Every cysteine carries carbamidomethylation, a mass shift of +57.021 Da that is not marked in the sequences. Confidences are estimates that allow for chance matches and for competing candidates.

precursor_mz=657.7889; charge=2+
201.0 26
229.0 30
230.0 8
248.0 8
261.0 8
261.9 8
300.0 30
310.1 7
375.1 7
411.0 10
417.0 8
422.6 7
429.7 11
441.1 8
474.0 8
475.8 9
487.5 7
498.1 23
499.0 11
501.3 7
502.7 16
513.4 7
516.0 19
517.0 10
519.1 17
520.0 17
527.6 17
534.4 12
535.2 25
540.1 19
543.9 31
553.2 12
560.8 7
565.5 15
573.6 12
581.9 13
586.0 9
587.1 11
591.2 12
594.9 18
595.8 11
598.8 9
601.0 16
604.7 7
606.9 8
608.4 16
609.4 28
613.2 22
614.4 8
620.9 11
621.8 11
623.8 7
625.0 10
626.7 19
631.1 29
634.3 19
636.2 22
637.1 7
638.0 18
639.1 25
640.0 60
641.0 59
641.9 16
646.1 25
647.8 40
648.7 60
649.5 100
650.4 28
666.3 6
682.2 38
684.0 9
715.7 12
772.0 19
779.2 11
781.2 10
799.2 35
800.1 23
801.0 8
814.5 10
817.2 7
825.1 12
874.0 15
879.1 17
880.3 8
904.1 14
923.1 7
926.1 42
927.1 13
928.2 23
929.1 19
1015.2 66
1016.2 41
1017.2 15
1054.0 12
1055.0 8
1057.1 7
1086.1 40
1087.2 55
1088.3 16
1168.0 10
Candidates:
  DLASEDADSYTK	99%
Chemical formula: C54H83N13O25 | Monoisotopic mass: 1313.5623 Da | Mass error: +0.7 ppm | Backbone bonds with an ion: 9 of 11 | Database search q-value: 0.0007 | Measured neutral mass: 1313.563 Da | Specificity: one end was not made by the enzyme
What each peak is:
| m/z | ion |
|---|---|
| 201.0 | a2 |
| 229.0 | b2 |
| 248.0 | y2 |
| 300.0 | b3 |
| 411.0 | y3 |
| 498.1 | y4 or b5-H2O |
| 516.0 | b5 |
| 543.9 | y10 2+ |
| 613.2 | y5 |
| 631.1 | b6 |
| 648.7 | prec-H2O 2+ |
| 649.5 | prec-NH3 2+ |
| 666.3 | y6-H2O |
| 799.2 | y7 |
| 800.1 | y7 iso1 |
| 817.2 | b8 |
| 928.2 | y8 |
| 1015.2 | y9 |
| 1016.2 | y9 iso1 |
| 1086.1 | y10 |

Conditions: Protease: trypsin. Fragmentation by CID. Fragments were measured at unit resolution, so match them within 0.5 m/z.